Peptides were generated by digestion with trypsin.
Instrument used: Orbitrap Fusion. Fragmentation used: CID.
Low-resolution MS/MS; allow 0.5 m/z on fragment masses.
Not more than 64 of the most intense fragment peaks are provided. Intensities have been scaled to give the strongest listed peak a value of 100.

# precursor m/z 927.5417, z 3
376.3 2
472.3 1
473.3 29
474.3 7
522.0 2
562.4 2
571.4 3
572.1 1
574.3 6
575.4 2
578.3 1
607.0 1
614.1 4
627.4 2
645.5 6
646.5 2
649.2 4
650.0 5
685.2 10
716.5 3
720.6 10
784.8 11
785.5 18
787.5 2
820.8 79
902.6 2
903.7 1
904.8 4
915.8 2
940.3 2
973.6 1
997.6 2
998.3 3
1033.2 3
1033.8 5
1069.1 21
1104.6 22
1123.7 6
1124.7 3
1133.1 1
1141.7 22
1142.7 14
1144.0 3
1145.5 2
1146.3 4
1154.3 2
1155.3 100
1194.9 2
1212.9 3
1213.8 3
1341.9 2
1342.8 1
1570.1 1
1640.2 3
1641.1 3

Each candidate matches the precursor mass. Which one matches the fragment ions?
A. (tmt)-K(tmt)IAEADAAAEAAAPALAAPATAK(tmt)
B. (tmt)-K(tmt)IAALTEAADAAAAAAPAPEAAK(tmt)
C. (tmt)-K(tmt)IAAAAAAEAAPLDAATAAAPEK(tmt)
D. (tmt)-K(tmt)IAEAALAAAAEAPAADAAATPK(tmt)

Choice D, (tmt)-K(tmt)IAEAALAAAAEAPAADAAATPK(tmt). The number of matched b and y ions is 8 for A, 1 for B, 1 for C and 29 for D.

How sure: 0.99
Marked peaks:
376.3  y1
473.3  y2
474.3  y2 M+1
571.4  y10^2
574.3  y3
575.4  y3 M+1
614.1  b8^2
627.4  y4-H2O
645.5  y4
646.5  y4 M+1
685.2  b10^2
716.5  y5
720.6  b11^2
784.8  b12^2
787.5  y6
820.8  b13^2
902.6  y7
903.7  y7 M+1
904.8  b15^2
973.6  y8
997.6  b17^2
1033.2  b18^2
1104.6  b20^2
1123.7  y10-H2O
1141.7  y10
1142.7  y10 M+1
1212.9  y11
1213.8  y11 M+1
1640.2  b13
1641.1  b13 M+1